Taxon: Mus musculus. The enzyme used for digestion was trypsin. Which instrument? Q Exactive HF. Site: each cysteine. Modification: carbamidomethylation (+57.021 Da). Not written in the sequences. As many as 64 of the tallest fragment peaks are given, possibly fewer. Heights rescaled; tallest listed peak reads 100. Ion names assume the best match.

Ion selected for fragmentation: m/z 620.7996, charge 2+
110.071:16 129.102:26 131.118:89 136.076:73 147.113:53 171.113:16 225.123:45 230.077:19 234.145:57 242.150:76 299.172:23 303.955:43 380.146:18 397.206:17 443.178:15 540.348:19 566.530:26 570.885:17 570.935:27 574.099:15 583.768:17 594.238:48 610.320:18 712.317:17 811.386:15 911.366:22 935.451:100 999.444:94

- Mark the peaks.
  y1-18	129.102
y1	147.113
b2-17	225.123
b2	242.150
b3	299.172
y5-17	594.238
y6	712.317
y7	811.386
y9-64	935.451
y9	999.444

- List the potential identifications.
  LQGMVTETSM[+15.9949]K
Posterior probability: 99%
Runners-up: nothing close

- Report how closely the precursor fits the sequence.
  The deviation from the calculated m/z of 620.7992 is +0.6 ppm.